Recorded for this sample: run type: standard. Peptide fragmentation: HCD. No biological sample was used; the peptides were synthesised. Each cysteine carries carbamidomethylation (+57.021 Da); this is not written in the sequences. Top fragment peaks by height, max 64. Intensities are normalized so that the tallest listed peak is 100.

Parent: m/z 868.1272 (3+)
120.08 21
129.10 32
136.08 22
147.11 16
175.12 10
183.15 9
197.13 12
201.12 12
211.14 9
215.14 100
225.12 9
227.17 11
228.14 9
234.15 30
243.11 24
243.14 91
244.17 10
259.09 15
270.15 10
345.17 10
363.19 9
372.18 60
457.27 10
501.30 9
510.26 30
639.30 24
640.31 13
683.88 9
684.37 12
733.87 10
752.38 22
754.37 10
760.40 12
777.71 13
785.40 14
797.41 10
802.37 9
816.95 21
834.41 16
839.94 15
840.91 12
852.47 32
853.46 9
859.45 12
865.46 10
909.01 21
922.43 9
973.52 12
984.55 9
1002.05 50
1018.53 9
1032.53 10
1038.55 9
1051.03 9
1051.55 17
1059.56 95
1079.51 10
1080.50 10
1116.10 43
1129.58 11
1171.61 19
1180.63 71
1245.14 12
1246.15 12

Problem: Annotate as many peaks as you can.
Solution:
* 147.11 = y1+
* 234.15 = y2+
* 363.19 = y3+
* 510.26 = y4+
* 639.30 = y5+
* 752.38 = y6+
* 865.46 = y7+
* 816.95 = y13++
* 852.47 = y14++
* 909.01 = y15++
* 1002.05 = y17++
* 1059.56 = y18++
* 1116.10 = y19++
* 1180.63 = y20++
* 1245.14 = y21++
* 372.18 = b3+
* 129.10 = y1-H2O+
* 345.17 = y3-H2O+
* 1051.03 = y18-NH3++
* 1171.61 = y20-H2O++
* 225.12 = b2-H2O+
* 1038.55 = b18-NH3++
* 215.14 = a2+
* 227.17 = internal LL
* 259.09 = internal EE
* 120.08 = imm. F

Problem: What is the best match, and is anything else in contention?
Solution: LEELDGELALQRQELLLEFESK [99%]